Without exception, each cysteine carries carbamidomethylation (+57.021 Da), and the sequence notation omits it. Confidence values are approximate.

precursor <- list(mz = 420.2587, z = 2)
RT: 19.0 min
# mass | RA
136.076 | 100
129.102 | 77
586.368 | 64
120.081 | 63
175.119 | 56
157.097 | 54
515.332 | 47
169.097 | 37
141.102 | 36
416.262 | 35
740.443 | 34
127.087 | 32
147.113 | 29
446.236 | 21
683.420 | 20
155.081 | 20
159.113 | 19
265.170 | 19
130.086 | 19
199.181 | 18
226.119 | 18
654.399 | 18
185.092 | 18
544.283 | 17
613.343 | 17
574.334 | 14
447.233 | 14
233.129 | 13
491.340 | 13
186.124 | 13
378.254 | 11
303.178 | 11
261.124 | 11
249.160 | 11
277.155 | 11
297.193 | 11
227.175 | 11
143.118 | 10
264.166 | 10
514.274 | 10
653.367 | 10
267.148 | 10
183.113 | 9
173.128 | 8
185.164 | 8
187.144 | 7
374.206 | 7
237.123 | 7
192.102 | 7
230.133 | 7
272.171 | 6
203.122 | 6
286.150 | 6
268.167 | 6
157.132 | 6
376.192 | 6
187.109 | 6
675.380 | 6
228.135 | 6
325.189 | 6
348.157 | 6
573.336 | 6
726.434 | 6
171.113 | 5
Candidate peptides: {"VGPAVLQR": "99%"}
Mods: none; Molecular formula: C37H66N12O10; Error: +0.4 ppm; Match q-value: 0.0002; Protein: Phosphoenolpyruvate carboxykinase [GTP], mitochondrial (PCK2, P21642); Residues: 196-203; Organism: Gallus gallus
Assigned peaks:
m/z 129.10: a2
m/z 586.37: y5
m/z 175.12: y1
m/z 157.10: b2
m/z 515.33: y4
m/z 416.26: y3
m/z 740.44: y7
m/z 683.42: y6
m/z 226.12: internal GPA
m/z 303.18: y2
m/z 297.19: a4
m/z 286.15: y2-NH3
m/z 268.17: internal PAV
m/z 325.19: b4

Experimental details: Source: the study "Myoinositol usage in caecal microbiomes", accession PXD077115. The biological source of the sample is Gallus gallus. Culture cell pellets washed in PBS, lysed in SDS buffer, SDS-PAGE with in-gel trypsin digestion, C18 stage-tip cleanup; label-free LC-MS/MS on Orbitrap; protein-SIP analysis with Sipros4. Conditions of this sample: material: enrichment culture cell pellet from caecal digesta; treatment: 13C-labelled myo-inositol, 1 mM; dose: 1 mM; time: 8 hour incubation; medium: anaerobic minimal medium, 39 °C. Enzymatic digestion was performed using trypsin. Precursors were fragmented using HCD; instrument: Q Exactive HF.